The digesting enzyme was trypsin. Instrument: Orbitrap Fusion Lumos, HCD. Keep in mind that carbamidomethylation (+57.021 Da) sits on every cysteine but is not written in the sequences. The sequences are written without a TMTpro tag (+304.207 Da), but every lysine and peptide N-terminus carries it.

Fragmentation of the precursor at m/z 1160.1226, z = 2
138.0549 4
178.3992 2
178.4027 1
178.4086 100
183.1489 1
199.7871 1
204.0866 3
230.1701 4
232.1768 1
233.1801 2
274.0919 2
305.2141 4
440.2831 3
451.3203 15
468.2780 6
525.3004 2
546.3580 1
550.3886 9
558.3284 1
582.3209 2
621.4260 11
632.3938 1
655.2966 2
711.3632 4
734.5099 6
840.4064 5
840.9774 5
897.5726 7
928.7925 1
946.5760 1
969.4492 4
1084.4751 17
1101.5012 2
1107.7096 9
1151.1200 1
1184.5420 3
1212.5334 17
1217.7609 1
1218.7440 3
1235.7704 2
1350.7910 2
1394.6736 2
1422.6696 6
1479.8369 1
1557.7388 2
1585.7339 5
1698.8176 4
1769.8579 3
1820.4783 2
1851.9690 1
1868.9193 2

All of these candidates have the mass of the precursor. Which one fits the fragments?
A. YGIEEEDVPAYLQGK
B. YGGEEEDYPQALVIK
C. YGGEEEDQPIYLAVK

Candidate C, YGGEEEDQPIYLAVK.

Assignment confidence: 0.99
Fragment annotation: y1 at 451.3203, y2 at 550.3886, y3 at 621.4260, y4 at 734.5099, y5 at 897.5726, y7 at 1107.7096, y8 at 1235.7704, y9 at 1350.7910, y10 at 1479.8369, y14 at 1851.9690, b1 at 468.2780, b2 at 525.3004, b3 at 582.3209, b4 at 711.3632, b5 at 840.4064, b6 at 969.4492, b7 at 1084.4751, b8 at 1212.5334, b10 at 1422.6696, b11 at 1585.7339, b12 at 1698.8176, b13 at 1769.8579, b14 at 1868.9193, y8-NH3 at 1218.7440, a1 at 440.2831, a8 at 1184.5420, a10 at 1394.6736, a11 at 1557.7388, parent-H2O++ at 1151.1200, int PIYLA at 558.3284, tag ion at 305.2141